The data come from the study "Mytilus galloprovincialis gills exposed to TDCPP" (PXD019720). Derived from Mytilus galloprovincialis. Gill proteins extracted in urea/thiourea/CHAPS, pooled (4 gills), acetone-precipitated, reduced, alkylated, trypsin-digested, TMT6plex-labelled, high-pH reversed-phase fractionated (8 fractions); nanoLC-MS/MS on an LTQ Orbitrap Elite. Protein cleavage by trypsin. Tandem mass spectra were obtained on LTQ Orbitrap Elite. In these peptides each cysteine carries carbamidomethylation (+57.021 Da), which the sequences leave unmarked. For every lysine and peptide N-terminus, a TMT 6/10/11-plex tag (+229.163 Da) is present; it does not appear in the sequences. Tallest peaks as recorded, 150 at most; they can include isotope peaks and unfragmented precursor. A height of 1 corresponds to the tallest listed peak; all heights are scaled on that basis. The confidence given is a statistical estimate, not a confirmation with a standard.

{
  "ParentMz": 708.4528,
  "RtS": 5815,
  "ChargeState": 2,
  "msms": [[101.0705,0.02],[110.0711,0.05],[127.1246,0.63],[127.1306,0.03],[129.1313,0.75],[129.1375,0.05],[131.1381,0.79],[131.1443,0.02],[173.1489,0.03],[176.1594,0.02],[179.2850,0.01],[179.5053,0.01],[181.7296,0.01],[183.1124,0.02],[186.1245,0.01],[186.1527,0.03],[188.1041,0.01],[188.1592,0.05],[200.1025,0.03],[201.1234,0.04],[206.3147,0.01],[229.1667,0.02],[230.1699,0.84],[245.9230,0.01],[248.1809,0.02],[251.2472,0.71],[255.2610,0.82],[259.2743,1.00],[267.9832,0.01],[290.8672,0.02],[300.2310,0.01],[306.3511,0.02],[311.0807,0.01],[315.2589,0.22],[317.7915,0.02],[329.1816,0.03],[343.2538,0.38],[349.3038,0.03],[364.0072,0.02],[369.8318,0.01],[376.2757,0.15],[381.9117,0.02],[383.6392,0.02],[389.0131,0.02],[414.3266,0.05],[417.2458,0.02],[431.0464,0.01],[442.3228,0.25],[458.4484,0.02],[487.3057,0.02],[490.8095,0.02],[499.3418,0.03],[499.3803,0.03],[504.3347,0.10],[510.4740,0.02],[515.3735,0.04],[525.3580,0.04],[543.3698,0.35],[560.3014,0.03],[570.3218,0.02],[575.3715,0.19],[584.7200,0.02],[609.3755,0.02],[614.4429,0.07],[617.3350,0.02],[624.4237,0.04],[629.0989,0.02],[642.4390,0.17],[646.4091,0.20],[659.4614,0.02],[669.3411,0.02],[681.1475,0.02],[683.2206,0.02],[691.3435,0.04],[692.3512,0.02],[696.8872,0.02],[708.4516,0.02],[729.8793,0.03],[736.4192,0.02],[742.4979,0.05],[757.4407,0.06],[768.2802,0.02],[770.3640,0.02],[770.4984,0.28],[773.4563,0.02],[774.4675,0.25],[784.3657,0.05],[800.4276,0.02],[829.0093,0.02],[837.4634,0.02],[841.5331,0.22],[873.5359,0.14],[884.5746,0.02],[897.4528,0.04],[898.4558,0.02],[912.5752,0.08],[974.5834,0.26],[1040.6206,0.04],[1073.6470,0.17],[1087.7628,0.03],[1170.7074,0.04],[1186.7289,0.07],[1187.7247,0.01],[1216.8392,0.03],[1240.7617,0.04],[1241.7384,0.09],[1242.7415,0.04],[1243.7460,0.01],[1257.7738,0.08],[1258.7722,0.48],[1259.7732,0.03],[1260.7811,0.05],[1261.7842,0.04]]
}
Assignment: LVTVQAAQK, 99%
Mods: only the fixed ones | Calculated monoisotopic mass: 1414.8913 Da | Precursor error: -0.2 ppm | Backbone bonds with an ion: 8 of 8 | Species: Mytilus galloprovincialis | Measured neutral mass: 1414.891 Da
Annotated peaks:
* 376.28 = y1
* 504.33 = y2
* 575.37 = y3
* 646.41 = y4
* 774.47 = y5
* 873.54 = y6
* 974.58 = y7
* 1073.65 = y8
* 343.25 = b1
* 442.32 = b2
* 543.37 = b3
* 642.44 = b4
* 770.50 = b5
* 841.53 = b6
* 912.58 = b7
* 1040.62 = b8
* 487.31 = y2-NH3
* 757.44 = y5-NH3
* 525.36 = b3-H2O
* 624.42 = b4-H2O
* 315.26 = a1
* 414.33 = a2
* 515.37 = a3
* 614.44 = a4
* 742.50 = a5
* 884.57 = a7
* 708.45 = precursor++
* 329.18 = int. TVQ
* 101.07 = immonium Q
* 230.17 = intact tag
* 127.12 = reporter
* 127.13 = reporter
* 129.13 = reporter
* 129.14 = reporter
* 131.14 = reporter
* 131.14 = reporter